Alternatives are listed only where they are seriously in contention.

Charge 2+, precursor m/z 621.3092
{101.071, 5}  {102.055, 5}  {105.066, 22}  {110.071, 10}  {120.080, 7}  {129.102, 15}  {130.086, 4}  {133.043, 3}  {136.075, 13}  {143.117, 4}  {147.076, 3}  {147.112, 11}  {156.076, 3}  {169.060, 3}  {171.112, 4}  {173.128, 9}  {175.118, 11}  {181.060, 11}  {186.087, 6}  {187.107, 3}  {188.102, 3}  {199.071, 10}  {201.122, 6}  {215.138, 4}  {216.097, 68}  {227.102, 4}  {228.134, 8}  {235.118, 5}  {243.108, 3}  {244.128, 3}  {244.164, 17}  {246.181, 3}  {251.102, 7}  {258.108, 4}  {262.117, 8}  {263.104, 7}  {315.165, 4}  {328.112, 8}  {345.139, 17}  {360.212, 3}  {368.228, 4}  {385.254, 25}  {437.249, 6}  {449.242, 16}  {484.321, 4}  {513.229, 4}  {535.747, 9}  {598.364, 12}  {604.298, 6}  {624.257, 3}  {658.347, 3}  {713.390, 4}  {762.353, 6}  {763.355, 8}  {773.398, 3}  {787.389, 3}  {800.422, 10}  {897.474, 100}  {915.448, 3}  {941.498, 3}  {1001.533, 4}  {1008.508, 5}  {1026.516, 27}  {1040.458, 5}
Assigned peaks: 175.118 = y1, 385.254 = y3, 484.321 = y4, 598.364 = y5, 713.390 = y6, 800.422 = y7, 897.474 = y8, 449.242 = y8++, 1026.516 = y9, 216.097 = b2, 345.139 = b3, 368.228 = y3-NH3, 1008.508 = y9-H2O, 199.071 = b2-NH3, 328.112 = b3-NH3, 188.102 = a2, 227.102 = internal EP, 258.108 = internal QE, 513.229 = internal PSDNV, 101.071 = Q immonium, 102.055 = E immonium
Peptide candidates:
1. SQEPSDNVPLR | high
Elemental formula: C51H84N16O20; Precursor error: -0.8 ppm; Intensity explained: 56%; Cleavages seen: 8 of 10; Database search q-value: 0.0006; Source protein: Aminopeptidase (LOC116303662, A0A6P8IQB2); Position in protein: 5-15; Residues whose order the peaks leave open: S1-Q2, P9-L10

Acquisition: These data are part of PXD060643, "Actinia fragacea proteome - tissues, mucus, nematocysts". Sample from Actinia fragacea. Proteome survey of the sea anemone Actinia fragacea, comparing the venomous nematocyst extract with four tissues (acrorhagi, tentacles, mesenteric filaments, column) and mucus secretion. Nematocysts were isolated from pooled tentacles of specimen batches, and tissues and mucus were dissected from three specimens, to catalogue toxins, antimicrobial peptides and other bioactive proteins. Cleaved with trypsin. Acquired on Q Exactive HF.